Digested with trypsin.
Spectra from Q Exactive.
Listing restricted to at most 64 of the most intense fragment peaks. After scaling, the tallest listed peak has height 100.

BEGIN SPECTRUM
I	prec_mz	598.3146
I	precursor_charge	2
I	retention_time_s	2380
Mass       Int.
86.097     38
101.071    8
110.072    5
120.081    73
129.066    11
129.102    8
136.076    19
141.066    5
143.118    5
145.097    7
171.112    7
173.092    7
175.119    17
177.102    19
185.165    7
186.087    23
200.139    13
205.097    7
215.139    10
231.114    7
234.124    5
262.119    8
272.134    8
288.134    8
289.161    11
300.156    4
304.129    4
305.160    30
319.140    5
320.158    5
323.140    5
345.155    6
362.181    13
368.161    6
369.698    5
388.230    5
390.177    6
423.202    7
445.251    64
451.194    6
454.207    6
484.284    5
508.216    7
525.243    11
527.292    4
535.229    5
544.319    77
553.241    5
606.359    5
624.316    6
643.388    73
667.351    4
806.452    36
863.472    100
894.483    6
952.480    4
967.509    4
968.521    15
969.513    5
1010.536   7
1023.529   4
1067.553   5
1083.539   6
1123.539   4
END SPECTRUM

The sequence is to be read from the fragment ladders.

Since the precursor at m/z 598.3146 has charge 2+, its neutral mass is 1194.615 Da.

The y ions, taken from the C-terminus, build up from water plus a proton (19.018):
y1 175.119: +156.101 = R
y2 289.161: +114.042 = N
y3 388.230: +99.069 = V
y4 445.251: +57.021 = G
y5 544.319: +99.068 = V
y6 643.388: +99.069 = V
y7 806.452: +163.064 = Y
y8 863.472: +57.020 = G
y9 1010.536: +147.064 = F
y10 1067.553: +57.017 = G
Last y ion to MH+: 128.07 = possibly Q, or A + G

For the b series, read from the N-terminus and start from a proton (1.007):
b(n) 129.066: +128.059 = possibly Q, or A + G
b(n) 186.087: +57.021 = G
b(n) 390.177: +204.090 = possibly F + G
b(n) 553.241: +163.064 = Y

Partial sequence: <128.059>GFGYVVGVNR.

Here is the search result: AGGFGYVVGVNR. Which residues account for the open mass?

AG weighs 128.059, for the gap of 128.059.
Calculated mass 1194.615 Da; observed 1194.615 Da.

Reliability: 0.99
Fragment matches: 101.071 is a2+, 120.081 is immonium F, 129.066 is b2+, 136.076 is immonium Y, 175.119 is y1+, 177.102 is internal-GF-CO, 186.087 is b3+, 205.097 is internal-GF, 262.119 is internal-GGF, 272.134 is y2-NH3+, 289.161 is y2+, 319.140 is internal-GGFG, 320.158 is internal-GYV, 362.181 is a5+, 368.161 is internal-FGY, 388.230 is y3+, 390.177 is b5+, 445.251 is y4+, 525.243 is a6+, 527.292 is y5-NH3+, 535.229 is b6-H2O+, 544.319 is y5+, 553.241 is b6+, 643.388 is y6+, 806.452 is y7+, 863.472 is y8+, 1010.536 is y9+, 1067.553 is y10+